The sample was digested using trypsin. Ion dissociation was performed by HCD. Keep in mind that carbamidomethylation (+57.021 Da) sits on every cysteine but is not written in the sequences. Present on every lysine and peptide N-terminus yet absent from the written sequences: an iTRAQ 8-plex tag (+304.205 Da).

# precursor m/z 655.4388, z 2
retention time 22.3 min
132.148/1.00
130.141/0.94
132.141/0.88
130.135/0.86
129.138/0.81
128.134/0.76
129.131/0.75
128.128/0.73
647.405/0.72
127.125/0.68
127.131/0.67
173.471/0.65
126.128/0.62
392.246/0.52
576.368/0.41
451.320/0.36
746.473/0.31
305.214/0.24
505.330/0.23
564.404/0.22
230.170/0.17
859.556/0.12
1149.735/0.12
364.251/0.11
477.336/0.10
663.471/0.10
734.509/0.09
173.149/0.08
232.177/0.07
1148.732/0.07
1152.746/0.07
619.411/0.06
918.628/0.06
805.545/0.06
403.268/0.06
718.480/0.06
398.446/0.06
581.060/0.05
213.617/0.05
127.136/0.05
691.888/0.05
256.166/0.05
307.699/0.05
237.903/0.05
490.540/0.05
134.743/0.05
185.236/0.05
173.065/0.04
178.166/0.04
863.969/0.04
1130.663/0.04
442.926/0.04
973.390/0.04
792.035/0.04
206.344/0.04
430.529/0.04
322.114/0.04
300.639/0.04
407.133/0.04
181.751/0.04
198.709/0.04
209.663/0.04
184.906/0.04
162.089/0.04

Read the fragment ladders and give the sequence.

The precursor's neutral mass is 1308.863 Da, given m/z 655.4388 and charge 2+.

y ions: C-terminus first, starting mass water plus a proton (19.018):
y1 451.320: +432.302 = K(+304.21)
y2 564.404: +113.084 = L/I
y3 663.471: +99.067 = V
y4 734.509: +71.038 = A
y5 805.545: +71.036 = A
y6 918.628: +113.083 = L/I
From the end of the y ladder to the whole peptide (MH+): 391.24 = S with the terminal +304.21

Take a proton (1.007) as the start and read the b series from the N-terminus:
b1 392.246: +391.239 = S with the terminal +304.21
b2 505.330: +113.084 = L/I
b3 576.368: +71.038 = A
b4 647.405: +71.037 = A
b5 746.473: +99.068 = V
b6 859.556: +113.083 = L/I
Spacing between the final b ion and MH+ minus water: 432.30 = K(+304.21)

The spectrum matches SIAAVLK, whose calculated mass is 1308.859 Da. Telling L from I takes more than these masses.

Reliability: confident, 99%
Fragment annotation: internal IAA at 256.166, whole tag at 305.214, a1 at 364.251, b1 at 392.246, y1 at 451.320, a2 at 477.336, b2 at 505.330, y2 at 564.404, b3 at 576.368, a4 at 619.411, b4 at 647.405, y3 at 663.471, a5 at 718.480, y4 at 734.509, b5 at 746.473, y5 at 805.545, b6 at 859.556, y6 at 918.628